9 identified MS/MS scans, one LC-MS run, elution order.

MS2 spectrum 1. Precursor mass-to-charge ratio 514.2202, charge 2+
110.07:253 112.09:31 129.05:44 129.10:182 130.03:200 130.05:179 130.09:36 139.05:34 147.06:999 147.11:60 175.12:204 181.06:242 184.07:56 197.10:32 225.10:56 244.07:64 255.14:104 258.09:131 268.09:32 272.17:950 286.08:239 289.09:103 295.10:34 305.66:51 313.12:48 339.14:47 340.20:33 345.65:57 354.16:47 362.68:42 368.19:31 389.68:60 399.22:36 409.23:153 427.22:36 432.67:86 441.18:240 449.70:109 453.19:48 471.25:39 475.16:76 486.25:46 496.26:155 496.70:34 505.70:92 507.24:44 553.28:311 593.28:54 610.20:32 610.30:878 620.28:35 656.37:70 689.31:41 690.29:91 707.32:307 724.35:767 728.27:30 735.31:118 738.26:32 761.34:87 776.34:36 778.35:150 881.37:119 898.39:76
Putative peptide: [+42.0106]-SC[+71.0371]NGGSHPR (highly likely, 90%)
Ions assigned:
110.07 253 immonium H
112.09 31 immonium R-NH3
129.05 44 ?
129.10 182 ?
130.03 200 ?
130.05 179 b1
130.09 36 ?
139.05 34 ?
147.06 999 ?
147.11 60 ?
175.12 204 y1
181.06 242 ?
184.07 56 ?
197.10 32 internal SH-CO
225.10 56 internal SH
244.07 64 ?
255.14 104 y2-NH3
258.09 131 ?
268.09 32 ?
272.17 950 y2
286.08 239 b2-H2O
289.09 103 internal C[+71.0371]N
295.10 34 ?
305.66 51 y6++
313.12 48 ?
339.14 47 internal GGSH
340.20 33 ?
345.65 57 ?
354.16 47 y7-NH3++
362.68 42 y7++
368.19 31 ?
389.68 60 ?
399.22 36 ?
409.23 153 y3
427.22 36 ?
432.67 86 ?
441.18 240 y8-NH3++
449.70 109 y8++
453.19 48 ?
471.25 39 ?
475.16 76 b4
486.25 46 ?
496.26 155 y4
496.70 34 ?
505.70 92 precursor-NH3++
507.24 44 ?
553.28 311 y5
593.28 54 y6-NH3
610.20 32 ?
610.30 878 y6
620.28 35 ?
656.37 70 ?
689.31 41 ?
690.29 91 ?
707.32 307 y7-NH3
724.35 767 y7
728.27 30 ?
735.31 118 ?
738.26 32 b7-H2O
761.34 87 ?
776.34 36 ?
778.35 150 ?
881.37 119 y8-NH3
898.39 76 y8

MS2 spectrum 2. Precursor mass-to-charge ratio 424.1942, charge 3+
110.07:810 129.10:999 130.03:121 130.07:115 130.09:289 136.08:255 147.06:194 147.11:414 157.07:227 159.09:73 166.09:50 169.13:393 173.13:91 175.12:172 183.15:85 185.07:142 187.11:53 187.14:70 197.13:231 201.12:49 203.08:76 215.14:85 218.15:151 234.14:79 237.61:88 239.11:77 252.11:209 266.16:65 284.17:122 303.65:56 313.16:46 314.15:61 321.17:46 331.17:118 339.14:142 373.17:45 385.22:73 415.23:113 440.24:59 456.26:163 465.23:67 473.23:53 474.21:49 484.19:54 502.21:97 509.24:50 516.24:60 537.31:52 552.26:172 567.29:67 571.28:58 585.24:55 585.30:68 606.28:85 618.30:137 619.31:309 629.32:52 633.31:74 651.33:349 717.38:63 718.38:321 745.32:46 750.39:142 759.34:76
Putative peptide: HTSSLC[+71.0371]MHQR (highly likely, 90%)
Ions assigned:
110.07 810 immonium H
129.10 999 ?
130.03 121 ?
130.07 115 ?
130.09 289 ?
136.08 255 ?
147.06 194 ?
147.11 414 ?
157.07 227 ?
159.09 73 ?
166.09 50 ?
169.13 393 ?
173.13 91 ?
175.12 172 y1
183.15 85 ?
185.07 142 ?
187.11 53 ?
187.14 70 ?
197.13 231 ?
201.12 49 ?
203.08 76 ?
215.14 85 ?
218.15 151 ?
234.14 79 ?
237.61 88 ?
239.11 77 b2
252.11 209 ?
266.16 65 ?
284.17 122 ?
303.65 56 ?
313.16 46 ?
314.15 61 ?
321.17 46 ?
331.17 118 ?
339.14 142 ?
373.17 45 y5++
385.22 73 ?
415.23 113 ?
440.24 59 y3
456.26 163 ?
465.23 67 ?
473.23 53 y7++
474.21 49 ?
484.19 54 ?
502.21 97 ?
509.24 50 ?
516.24 60 ?
537.31 52 ?
552.26 172 ?
567.29 67 ?
571.28 58 y4
585.24 55 ?
585.30 68 ?
606.28 85 ?
618.30 137 ?
619.31 309 ?
629.32 52 ?
633.31 74 ?
651.33 349 ?
717.38 63 ?
718.38 321 ?
745.32 46 y5
750.39 142 ?
759.34 76 ?

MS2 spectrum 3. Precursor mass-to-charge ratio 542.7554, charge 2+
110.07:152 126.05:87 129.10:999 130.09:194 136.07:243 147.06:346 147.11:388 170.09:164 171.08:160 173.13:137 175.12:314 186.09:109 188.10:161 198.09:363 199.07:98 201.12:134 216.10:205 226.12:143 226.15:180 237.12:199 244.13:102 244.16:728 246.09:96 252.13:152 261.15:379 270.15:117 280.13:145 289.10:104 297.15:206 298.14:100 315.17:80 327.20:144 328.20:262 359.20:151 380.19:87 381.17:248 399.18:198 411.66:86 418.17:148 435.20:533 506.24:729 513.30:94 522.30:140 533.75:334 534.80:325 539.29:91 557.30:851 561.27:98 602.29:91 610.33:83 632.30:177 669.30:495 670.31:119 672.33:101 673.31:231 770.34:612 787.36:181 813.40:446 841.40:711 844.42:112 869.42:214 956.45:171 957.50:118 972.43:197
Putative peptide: QSVTYAC[+71.0371]NK (highly likely, 90%)
Ions assigned:
110.07 152 ?
126.05 87 ?
129.10 999 y1-H2O
130.09 194 y1-NH3
136.07 243 immonium Y
147.06 346 ?
147.11 388 y1
170.09 164 ?
171.08 160 ?
173.13 137 internal VT-CO
175.12 314 ?
186.09 109 ?
188.10 161 a2
198.09 363 b2-H2O
199.07 98 b2-NH3
201.12 134 internal VT
216.10 205 b2
226.12 143 ?
226.15 180 ?
237.12 199 ?
244.13 102 y2-NH3
244.16 728 ?
246.09 96 internal AC[+71.0371]
252.13 152 ?
261.15 379 y2
270.15 117 ?
280.13 145 ?
289.10 104 internal C[+71.0371]N
297.15 206 b3-H2O
298.14 100 b3-NH3
315.17 80 b3
327.20 144 ?
328.20 262 ?
359.20 151 ?
380.19 87 ?
381.17 248 ?
399.18 198 b4-NH3
411.66 86 ?
418.17 148 y3-NH3
435.20 533 y3
506.24 729 y4
513.30 94 ?
522.30 140 ?
533.75 334 precursor-H2O++
534.80 325 ?
539.29 91 ?
557.30 851 ?
561.27 98 ?
602.29 91 ?
610.33 83 ?
632.30 177 b6-H2O
669.30 495 y5
670.31 119 ?
672.33 101 ?
673.31 231 ?
770.34 612 y6
787.36 181 ?
813.40 446 ?
841.40 711 ?
844.42 112 ?
869.42 214 y7
956.45 171 y8
957.50 118 ?
972.43 197 ?

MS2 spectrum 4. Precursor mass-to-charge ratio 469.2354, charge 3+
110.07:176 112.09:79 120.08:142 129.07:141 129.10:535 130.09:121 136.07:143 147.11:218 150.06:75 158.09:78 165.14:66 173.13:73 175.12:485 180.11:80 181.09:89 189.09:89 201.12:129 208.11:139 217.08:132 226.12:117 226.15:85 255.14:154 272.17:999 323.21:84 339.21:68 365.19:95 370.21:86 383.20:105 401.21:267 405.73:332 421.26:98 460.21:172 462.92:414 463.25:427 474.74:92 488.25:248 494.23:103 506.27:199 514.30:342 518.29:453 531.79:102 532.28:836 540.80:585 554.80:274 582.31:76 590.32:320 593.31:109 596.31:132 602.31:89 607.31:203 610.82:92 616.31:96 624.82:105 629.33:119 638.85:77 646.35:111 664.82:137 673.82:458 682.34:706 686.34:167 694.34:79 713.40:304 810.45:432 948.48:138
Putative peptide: GASEISDSC[+71.0371]KPLK (highly likely, 90%)
Ions assigned:
110.07 176 ?
112.09 79 ?
120.08 142 ?
129.07 141 b2
129.10 535 y1-H2O
130.09 121 y1-NH3
136.07 143 ?
147.11 218 y1
150.06 75 ?
158.09 78 ?
165.14 66 ?
173.13 73 ?
175.12 485 ?
180.11 80 ?
181.09 89 ?
189.09 89 ?
201.12 129 ?
208.11 139 ?
217.08 132 ?
226.12 117 ?
226.15 85 ?
255.14 154 ?
272.17 999 ?
323.21 84 ?
339.21 68 ?
365.19 95 ?
370.21 86 ?
383.20 105 ?
401.21 267 ?
405.73 332 ?
421.26 98 ?
460.21 172 ?
462.92 414 ?
463.25 427 ?
474.74 92 y8++
488.25 248 ?
494.23 103 ?
506.27 199 ?
514.30 342 ?
518.29 453 ?
531.79 102 ?
532.28 836 ?
540.80 585 ?
554.80 274 ?
582.31 76 ?
590.32 320 ?
593.31 109 ?
596.31 132 ?
602.31 89 ?
607.31 203 ?
610.82 92 ?
616.31 96 ?
624.82 105 ?
629.33 119 ?
638.85 77 ?
646.35 111 ?
664.82 137 ?
673.82 458 ?
682.34 706 ?
686.34 167 ?
694.34 79 ?
713.40 304 ?
810.45 432 ?
948.48 138 y8

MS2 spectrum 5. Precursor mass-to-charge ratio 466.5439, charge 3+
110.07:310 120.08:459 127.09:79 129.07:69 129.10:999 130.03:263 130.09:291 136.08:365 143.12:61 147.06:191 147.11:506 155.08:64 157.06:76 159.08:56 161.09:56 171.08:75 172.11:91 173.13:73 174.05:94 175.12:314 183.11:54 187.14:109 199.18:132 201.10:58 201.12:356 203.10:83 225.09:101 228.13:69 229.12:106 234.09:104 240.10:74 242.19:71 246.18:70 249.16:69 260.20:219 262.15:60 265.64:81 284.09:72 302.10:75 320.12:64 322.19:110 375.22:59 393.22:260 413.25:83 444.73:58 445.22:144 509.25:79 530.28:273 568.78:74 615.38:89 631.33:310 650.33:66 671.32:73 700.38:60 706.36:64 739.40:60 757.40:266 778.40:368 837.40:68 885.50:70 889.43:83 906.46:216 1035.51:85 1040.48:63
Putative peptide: C[+71.0371]STEQFTHAFR (highly likely, 90%)
Ions assigned:
110.07 310 immonium H
120.08 459 immonium F
127.09 79 ?
129.07 69 ?
129.10 999 ?
130.03 263 ?
130.09 291 ?
136.08 365 ?
143.12 61 ?
147.06 191 a1
147.11 506 ?
155.08 64 ?
157.06 76 ?
159.08 56 ?
161.09 56 ?
171.08 75 ?
172.11 91 ?
173.13 73 ?
174.05 94 ?
175.12 314 y1
183.11 54 ?
187.14 109 ?
199.18 132 ?
201.10 58 ?
201.12 356 ?
203.10 83 ?
225.09 101 ?
228.13 69 ?
229.12 106 ?
234.09 104 a2
240.10 74 ?
242.19 71 ?
246.18 70 ?
249.16 69 ?
260.20 219 ?
262.15 60 ?
265.64 81 y4++
284.09 72 ?
302.10 75 ?
320.12 64 ?
322.19 110 y2
375.22 59 ?
393.22 260 y3
413.25 83 ?
444.73 58 y7-H2O++
445.22 144 y7-NH3++
509.25 79 y8-H2O++
530.28 273 y4
568.78 74 y9++
615.38 89 ?
631.33 310 y5
650.33 66 ?
671.32 73 ?
700.38 60 ?
706.36 64 ?
739.40 60 ?
757.40 266 ?
778.40 368 y6
837.40 68 ?
885.50 70 ?
889.43 83 y7-NH3
906.46 216 y7
1035.51 85 y8
1040.48 63 ?

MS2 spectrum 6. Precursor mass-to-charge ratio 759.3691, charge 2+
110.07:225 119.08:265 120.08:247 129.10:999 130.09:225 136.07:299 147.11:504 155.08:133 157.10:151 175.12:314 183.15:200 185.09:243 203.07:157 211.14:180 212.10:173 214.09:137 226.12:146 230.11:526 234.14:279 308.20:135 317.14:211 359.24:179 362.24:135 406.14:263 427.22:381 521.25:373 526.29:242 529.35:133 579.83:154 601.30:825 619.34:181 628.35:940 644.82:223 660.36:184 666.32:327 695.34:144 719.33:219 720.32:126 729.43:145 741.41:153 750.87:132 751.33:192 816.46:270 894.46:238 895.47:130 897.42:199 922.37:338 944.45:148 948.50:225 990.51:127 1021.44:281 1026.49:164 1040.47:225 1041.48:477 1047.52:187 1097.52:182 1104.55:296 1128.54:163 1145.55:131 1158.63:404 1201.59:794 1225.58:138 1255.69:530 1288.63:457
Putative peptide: TQSPGGC[+71.0371]SAEAVLAR (highly likely, 90%)
Ions assigned:
110.07 225 ?
119.08 265 ?
120.08 247 ?
129.10 999 ?
130.09 225 ?
136.07 299 ?
147.11 504 ?
155.08 133 ?
157.10 151 ?
175.12 314 y1
183.15 200 ?
185.09 243 ?
203.07 157 ?
211.14 180 ?
212.10 173 b2-H2O
214.09 137 ?
226.12 146 ?
230.11 526 b2
234.14 279 ?
308.20 135 ?
317.14 211 b3
359.24 179 y3
362.24 135 ?
406.14 263 ?
427.22 381 ?
521.25 373 ?
526.29 242 ?
529.35 133 y5
579.83 154 ?
601.30 825 y12++
619.34 181 ?
628.35 940 ?
644.82 223 y13++
660.36 184 ?
666.32 327 ?
695.34 144 ?
719.33 219 ?
720.32 126 ?
729.43 145 y7
741.41 153 ?
750.87 132 precursor-NH3++
751.33 192 ?
816.46 270 y8
894.46 238 ?
895.47 130 ?
897.42 199 ?
922.37 338 ?
944.45 148 ?
948.50 225 ?
990.51 127 y9
1021.44 281 ?
1026.49 164 ?
1040.47 225 ?
1041.48 477 ?
1047.52 187 y10
1097.52 182 ?
1104.55 296 y11
1128.54 163 ?
1145.55 131 ?
1158.63 404 ?
1201.59 794 y12
1225.58 138 ?
1255.69 530 ?
1288.63 457 y13
Probably mixed in: SDSDKSSSQVPPILQETDKSK, charge 3, m/z 759.38; its peaks: y1 147.11, b2 203.07, y2 234.14, y3 362.24, b9 922.37, y8 948.50, b10 1021.44, y10 1158.63, y11 1255.69

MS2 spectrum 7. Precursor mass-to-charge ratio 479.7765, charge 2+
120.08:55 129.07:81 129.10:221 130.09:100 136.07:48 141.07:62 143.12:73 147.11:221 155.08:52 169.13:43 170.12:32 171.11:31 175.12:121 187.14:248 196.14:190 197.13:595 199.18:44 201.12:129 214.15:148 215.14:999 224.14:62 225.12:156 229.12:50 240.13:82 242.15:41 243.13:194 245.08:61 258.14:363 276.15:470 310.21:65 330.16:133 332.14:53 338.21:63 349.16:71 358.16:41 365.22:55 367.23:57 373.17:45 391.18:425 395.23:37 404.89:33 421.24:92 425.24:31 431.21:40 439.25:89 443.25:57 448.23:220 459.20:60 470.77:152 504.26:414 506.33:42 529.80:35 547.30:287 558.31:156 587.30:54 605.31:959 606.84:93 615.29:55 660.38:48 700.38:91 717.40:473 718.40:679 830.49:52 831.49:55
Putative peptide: QLGLVVC[+71.0371]R (highly likely, 90%)
Ions assigned:
120.08 55 ?
129.07 81 ?
129.10 221 ?
130.09 100 ?
136.07 48 ?
141.07 62 ?
143.12 73 ?
147.11 221 ?
155.08 52 ?
169.13 43 ?
170.12 32 ?
171.11 31 ?
175.12 121 y1
187.14 248 ?
196.14 190 ?
197.13 595 ?
199.18 44 ?
201.12 129 ?
214.15 148 a2
215.14 999 ?
224.14 62 b2-H2O
225.12 156 b2-NH3
229.12 50 ?
240.13 82 ?
242.15 41 b2
243.13 194 ?
245.08 61 ?
258.14 363 ?
276.15 470 ?
310.21 65 ?
330.16 133 ?
332.14 53 y2-NH3
338.21 63 ?
349.16 71 y2
358.16 41 ?
365.22 55 ?
367.23 57 ?
373.17 45 ?
391.18 425 ?
395.23 37 b4-NH3
404.89 33 ?
421.24 92 ?
425.24 31 ?
431.21 40 y3-NH3
439.25 89 ?
443.25 57 ?
448.23 220 y3
459.20 60 ?
470.77 152 precursor-H2O++
504.26 414 ?
506.33 42 ?
529.80 35 ?
547.30 287 y4
558.31 156 ?
587.30 54 ?
605.31 959 ?
606.84 93 ?
615.29 55 ?
660.38 48 y5
700.38 91 y6-NH3
717.40 473 y6
718.40 679 ?
830.49 52 y7
831.49 55 y7 13C

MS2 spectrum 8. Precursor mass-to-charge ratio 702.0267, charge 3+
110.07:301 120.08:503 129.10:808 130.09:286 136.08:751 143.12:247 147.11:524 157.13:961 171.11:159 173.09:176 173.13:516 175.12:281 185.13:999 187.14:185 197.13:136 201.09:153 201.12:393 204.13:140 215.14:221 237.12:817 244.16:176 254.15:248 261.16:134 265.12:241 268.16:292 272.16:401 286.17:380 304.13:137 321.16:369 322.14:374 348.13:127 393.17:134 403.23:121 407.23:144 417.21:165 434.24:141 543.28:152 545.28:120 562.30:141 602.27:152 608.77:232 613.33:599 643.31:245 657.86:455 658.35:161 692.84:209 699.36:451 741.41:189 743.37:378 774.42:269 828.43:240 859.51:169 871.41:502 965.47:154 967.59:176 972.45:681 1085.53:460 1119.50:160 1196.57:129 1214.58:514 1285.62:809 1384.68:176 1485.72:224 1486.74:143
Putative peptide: LATYGITVAELTGDHQLC[+71.0371]K (highly likely, 90%)
Ions assigned:
110.07 301 immonium H
120.08 503 ?
129.10 808 y1-H2O
130.09 286 y1-NH3
136.08 751 immonium Y
143.12 247 internal GI-CO
147.11 524 y1
157.13 961 a2
171.11 159 internal GI
173.09 176 internal AT
173.13 516 internal TV-CO
175.12 281 ?
185.13 999 b2
187.14 185 internal IT-CO
197.13 136 internal IT-H2O
201.09 153 internal AE
201.12 393 internal TV
204.13 140 ?
215.14 221 internal IT
237.12 817 internal TY-CO
244.16 176 ?
254.15 248 internal GIT-H2O
261.16 134 ?
265.12 241 internal TY
268.16 292 b3-H2O
272.16 401 internal GIT
286.17 380 b3
304.13 137 y2-NH3
321.16 369 y2
322.14 374 internal TYG
348.13 127 ?
393.17 134 internal ATYG
403.23 121 ?
407.23 144 ?
417.21 165 y3-NH3
434.24 141 y3
543.28 152 ?
545.28 120 ?
562.30 141 y4
602.27 152 ?
608.77 232 ?
613.33 599 ?
643.31 245 y11++
657.86 455 ?
658.35 161 ?
692.84 209 y12++
699.36 451 y5
741.41 189 ?
743.37 378 y13++
774.42 269 ?
828.43 240 y15++
859.51 169 ?
871.41 502 y7
965.47 154 ?
967.59 176 ?
972.45 681 y8
1085.53 460 y9
1119.50 160 ?
1196.57 129 y10-H2O
1214.58 514 y10
1285.62 809 y11
1384.68 176 y12
1485.72 224 y13
1486.74 143 ?

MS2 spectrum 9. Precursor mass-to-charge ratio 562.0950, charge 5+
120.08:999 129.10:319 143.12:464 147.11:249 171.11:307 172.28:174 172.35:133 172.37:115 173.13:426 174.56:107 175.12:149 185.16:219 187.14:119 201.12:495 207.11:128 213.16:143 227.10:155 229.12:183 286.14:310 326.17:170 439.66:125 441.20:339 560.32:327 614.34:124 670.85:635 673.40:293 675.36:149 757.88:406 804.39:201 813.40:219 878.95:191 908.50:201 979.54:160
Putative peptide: GLDIPEVDLVIQSSPPKDVESYIHR (highly likely, 90%)
Ions assigned:
120.08 999 ?
129.10 319 ?
143.12 464 a2
147.11 249 ?
171.11 307 b2
172.28 174 ?
172.35 133 ?
172.37 115 ?
173.13 426 ?
174.56 107 ?
175.12 149 y1
185.16 219 ?
187.14 119 ?
201.12 495 ?
207.11 128 ?
213.16 143 ?
227.10 155 ?
229.12 183 ?
286.14 310 b3
326.17 170 internal DIP
439.66 125 ?
441.20 339 internal PEVD
560.32 327 ?
614.34 124 ?
670.85 635 y11++
673.40 293 ?
675.36 149 y5
757.88 406 y13++
804.39 201 y6
813.40 219 y14-NH3++
878.95 191 ?
908.50 201 ?
979.54 160 ?

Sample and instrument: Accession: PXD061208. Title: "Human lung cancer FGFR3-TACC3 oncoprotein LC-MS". Organism(s): Homo sapiens. Recorded for this sample: strain: A549; material: cell lysate immunoprecipitate; extract: anti-FLAG immunoprecipitation. Protease: trypsin. The mass spectrometer used was Orbitrap Exploris 480, with HCD as the fragmentation method.